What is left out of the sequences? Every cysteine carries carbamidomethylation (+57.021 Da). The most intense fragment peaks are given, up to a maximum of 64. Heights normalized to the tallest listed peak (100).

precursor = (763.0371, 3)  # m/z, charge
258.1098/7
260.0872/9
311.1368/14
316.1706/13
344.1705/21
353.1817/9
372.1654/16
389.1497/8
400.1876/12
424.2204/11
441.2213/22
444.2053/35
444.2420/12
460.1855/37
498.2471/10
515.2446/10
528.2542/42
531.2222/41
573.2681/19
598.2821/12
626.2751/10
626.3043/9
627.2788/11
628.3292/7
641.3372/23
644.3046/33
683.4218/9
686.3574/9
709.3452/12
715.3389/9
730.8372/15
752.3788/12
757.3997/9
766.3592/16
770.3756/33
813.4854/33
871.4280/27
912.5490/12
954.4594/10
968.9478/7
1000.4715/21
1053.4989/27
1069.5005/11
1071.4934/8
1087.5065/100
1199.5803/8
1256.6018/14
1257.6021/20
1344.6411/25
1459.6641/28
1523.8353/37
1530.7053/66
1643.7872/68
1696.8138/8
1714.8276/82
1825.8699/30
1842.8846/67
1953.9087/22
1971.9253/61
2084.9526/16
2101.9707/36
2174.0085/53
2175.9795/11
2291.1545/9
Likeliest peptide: IAMEQAIADSGLSETELSHER
Reliability: 0.50
Could also be: IAMEQAIADSGLSETEISHER (0.50)
Peak identities (best match): {"int EQ": 258.1098, "int DSG": 260.0872, "b3": 316.1706, "int MEQ": 389.1497, "y3": 441.2213, "int AMEQ": 460.1855, "y4": 528.2542, "b5": 573.2681, "b6-NH3": 627.2788, "y5": 641.3372, "b6": 644.3046, "b7": 757.3997, "y6": 770.3756, "y7": 871.4280, "y8": 1000.4715, "b11-H2O": 1069.5005, "b11": 1087.5065, "y11": 1257.6021, "y12": 1344.6411, "y13": 1459.6641, "y14": 1530.7053, "y15": 1643.7872, "y16-H2O": 1696.8138, "y16": 1714.8276, "y17-NH3": 1825.8699, "y17": 1842.8846, "y18-H2O": 1953.9087, "y18": 1971.9253, "y19-H2O": 2084.9526, "y20": 2174.0085}

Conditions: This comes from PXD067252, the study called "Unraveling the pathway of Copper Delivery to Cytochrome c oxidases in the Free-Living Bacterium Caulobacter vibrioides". Sample origin: Caulobacter vibrioides NA1000. Recorded for this sample: strain: NA1000; material: whole cells. Digestion protease: trypsin. For these measurements the instrument was timsTOF Pro.